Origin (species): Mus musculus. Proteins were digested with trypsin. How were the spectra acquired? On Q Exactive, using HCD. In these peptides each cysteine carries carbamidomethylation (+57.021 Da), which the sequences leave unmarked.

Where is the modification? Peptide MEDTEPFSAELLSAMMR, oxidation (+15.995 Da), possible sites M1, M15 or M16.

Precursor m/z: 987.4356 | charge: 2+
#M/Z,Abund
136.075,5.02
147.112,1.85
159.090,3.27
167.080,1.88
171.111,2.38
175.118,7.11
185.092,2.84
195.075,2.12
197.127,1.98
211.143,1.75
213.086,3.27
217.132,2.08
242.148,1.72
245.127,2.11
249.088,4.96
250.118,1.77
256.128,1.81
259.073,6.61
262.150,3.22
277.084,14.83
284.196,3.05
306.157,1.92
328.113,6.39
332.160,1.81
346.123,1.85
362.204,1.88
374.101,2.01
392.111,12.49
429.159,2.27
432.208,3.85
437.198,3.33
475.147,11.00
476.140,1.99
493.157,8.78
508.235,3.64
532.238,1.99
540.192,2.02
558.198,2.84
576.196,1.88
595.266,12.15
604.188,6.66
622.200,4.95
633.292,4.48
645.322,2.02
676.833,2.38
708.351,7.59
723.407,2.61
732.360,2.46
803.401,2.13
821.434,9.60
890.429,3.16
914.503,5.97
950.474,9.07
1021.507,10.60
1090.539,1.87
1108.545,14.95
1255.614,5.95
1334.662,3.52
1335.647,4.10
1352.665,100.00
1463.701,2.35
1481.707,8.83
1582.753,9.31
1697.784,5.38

M1 is the site: M(+15.99)EDTEPFSAELLSAMMR. The ion evidence from b2 at 277.084, y10 at 1108.545 and y12 at 1352.665 matches a modified M1 and not a modification on M15. A fit to b2 at 277.084, y10 at 1108.545 and y12 at 1352.665 is obtained with M1 and not with M16.

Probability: 99%
Peak assignments: y1 at 175.118; b2-CH4SO at 213.086; PF-CO internal at 217.132; PF internal at 245.127; a2 at 249.088; b2-H2O at 259.073; b2 at 277.084; y2 at 306.157; b3-CH4SO at 328.113; PFS internal at 332.160; EDT internal at 346.123; b3-H2O at 374.101; b3 at 392.111; b4-CH4SO at 429.159; y3 at 437.198; b4-H2O at 475.147; b4 at 493.157; y4 at 508.235; PFSAE internal at 532.238; b5-CH4SO at 558.198; y5 at 595.266; b5-H2O at 604.188; b5 at 622.200; PFSAEL internal at 645.322; y12^2 at 676.833; y6 at 708.351; y7 at 821.434; y8 at 950.474; y9 at 1021.507; y10-H2O at 1090.539; y10 at 1108.545; y11 at 1255.614; y12-H2O at 1334.662; y12-NH3 at 1335.647; y12 at 1352.665; y13-H2O at 1463.701; y13 at 1481.707; y14 at 1582.753; y15 at 1697.784